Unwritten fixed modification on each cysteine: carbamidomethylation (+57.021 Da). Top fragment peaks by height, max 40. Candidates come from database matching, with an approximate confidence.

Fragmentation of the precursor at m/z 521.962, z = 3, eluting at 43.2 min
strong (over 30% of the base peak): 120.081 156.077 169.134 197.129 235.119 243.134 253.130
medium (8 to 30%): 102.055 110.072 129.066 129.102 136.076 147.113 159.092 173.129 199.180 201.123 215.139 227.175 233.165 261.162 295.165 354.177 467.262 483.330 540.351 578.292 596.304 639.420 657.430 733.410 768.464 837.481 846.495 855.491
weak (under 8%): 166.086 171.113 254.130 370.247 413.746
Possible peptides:
  KAGLLGVESIELTPH (0.99)
Calculated mass: 1562.8668 Da | Explained intensity: 75% | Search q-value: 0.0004 | From protein: Multifunctional protein URA2 (URA2, P07259) | Protein positions: 2108-2122 | Organism: Saccharomyces cerevisiae | Observed mass: 1562.864 Da | Termini: one end was not made by the enzyme | Order not fixed by the main ion series: K1-L4
Interpreted peaks: 156.077 = y(1) +H; 253.130 = y(2) +P; 354.177 = y(3) +T; 467.262 = y(4) +L; 596.304 = y(5) +E; 370.247 = b(4); 483.330 = b(5) +L; 540.351 = b(6) +G; 639.420 = b(7) +V; 768.464 = b(8) +E; 855.491 = b(9) +S; 235.119 = y(2)-H2O; 578.292 = y(5)-H2O; 120.081 = b(3)-H2O^2; 233.165 = b(5)-H2O^2; 837.481 = b(9)-H2O; 129.066 = int(AG); 171.113 = int(GL); 173.129 = int(SI-CO); 197.129 = int(LT-H2O); 199.180 = int(LL-CO); 201.123 = int(SI); 215.139 = int(LT); 227.175 = int(LL); 243.134 = int(IE); 102.055 = immonium E; 110.072 = immonium H

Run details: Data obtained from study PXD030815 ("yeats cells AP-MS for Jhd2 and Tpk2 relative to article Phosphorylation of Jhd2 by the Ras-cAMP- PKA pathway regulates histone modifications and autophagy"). Sample origin: Saccharomyces cerevisiae. Sample conditions: material: affinity-purified protein complexes from cell lysate; medium: YPD rich medium; time: grown to OD600 1.0; extract: anti-FLAG or IgG bead affinity purification, on-bead trypsin digest. Proteins were proteolysed with trypsin. Instrument: Q Exactive HF, HCD.